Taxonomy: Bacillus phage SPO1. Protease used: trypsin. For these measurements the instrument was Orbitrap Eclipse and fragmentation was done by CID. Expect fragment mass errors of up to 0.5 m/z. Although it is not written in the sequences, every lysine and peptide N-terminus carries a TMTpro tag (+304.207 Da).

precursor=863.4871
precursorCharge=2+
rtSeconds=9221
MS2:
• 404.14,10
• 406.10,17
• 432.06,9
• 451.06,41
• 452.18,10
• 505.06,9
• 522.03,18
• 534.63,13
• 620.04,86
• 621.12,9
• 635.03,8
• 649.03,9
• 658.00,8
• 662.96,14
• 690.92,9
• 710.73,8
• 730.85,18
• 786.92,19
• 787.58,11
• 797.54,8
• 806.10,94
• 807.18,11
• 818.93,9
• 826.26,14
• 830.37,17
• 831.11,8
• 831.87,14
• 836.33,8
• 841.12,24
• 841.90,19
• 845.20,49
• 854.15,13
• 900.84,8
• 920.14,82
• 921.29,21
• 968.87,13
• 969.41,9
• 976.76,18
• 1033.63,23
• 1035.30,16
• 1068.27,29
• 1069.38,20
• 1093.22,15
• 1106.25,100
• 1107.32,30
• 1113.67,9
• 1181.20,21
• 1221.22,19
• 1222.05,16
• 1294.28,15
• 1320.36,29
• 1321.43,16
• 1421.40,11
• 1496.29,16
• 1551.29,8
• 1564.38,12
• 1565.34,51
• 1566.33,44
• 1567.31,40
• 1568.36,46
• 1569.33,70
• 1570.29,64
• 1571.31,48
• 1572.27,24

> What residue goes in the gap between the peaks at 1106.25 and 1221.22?
Delta = 114.97; match: aspartate (D) (residue mass 115.03).

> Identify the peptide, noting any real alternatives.
TVDADYVLITVGR (0.99)

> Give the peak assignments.
432.06	y4
505.06	b2
620.04	b3
621.12	b3 13C
658.00	y6
806.10	b5
807.18	b5 13C
854.15	parent-H2O²⁺
920.14	y8
921.29	y8 13C
1035.30	y9
1068.27	b7
1069.38	b7 13C
1106.25	y10
1107.32	y10 13C
1181.20	b8
1221.22	y11
1222.05	y11 13C
1294.28	b9
1320.36	y12
1321.43	y12 13C

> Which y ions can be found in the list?
y4, y6, y8, y9, y10, y11 and y12.

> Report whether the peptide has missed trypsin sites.
No missed sites.